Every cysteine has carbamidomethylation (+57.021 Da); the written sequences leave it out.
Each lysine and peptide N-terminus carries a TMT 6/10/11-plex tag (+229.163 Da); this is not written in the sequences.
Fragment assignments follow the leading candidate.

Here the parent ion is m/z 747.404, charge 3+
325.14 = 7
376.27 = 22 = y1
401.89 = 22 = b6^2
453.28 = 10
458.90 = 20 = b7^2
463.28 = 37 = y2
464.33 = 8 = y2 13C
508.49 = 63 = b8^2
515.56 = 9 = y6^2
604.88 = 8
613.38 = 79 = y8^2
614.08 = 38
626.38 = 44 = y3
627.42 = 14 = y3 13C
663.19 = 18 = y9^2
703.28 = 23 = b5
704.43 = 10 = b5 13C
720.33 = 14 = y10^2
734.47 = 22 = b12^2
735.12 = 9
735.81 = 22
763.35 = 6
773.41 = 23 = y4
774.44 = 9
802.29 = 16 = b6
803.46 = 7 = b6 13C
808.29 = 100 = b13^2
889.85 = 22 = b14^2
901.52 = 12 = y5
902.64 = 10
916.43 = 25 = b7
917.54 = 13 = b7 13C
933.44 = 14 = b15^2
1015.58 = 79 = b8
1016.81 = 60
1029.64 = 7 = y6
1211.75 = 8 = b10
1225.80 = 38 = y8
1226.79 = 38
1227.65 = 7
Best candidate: SADEAVNVPVQQFYSK (confident, 99%)
Mods: only the fixed ones
Formula: C95[13C]8H160N22[15N]2O31
Protein: Alpha amylase (PAPYR_4149, A0ABQ8UMR9)
Residues: 386-401
Measured neutral mass: 2239.190 Da

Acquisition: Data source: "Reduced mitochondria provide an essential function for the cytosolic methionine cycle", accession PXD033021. The sample was sourced from Paratrimastix pyriformis. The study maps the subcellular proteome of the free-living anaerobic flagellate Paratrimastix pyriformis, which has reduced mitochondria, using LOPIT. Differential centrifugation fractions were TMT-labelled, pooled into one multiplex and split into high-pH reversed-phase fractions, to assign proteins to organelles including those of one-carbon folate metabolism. Experimental condition: material: cells; tmt channels: differential centrifugation subcellular fractions (LOPIT). For digestion, trypsin was used. The spectra come from Orbitrap Fusion, and fragmentation was by CID. Fragments were measured at unit resolution, so match them within 0.5 m/z.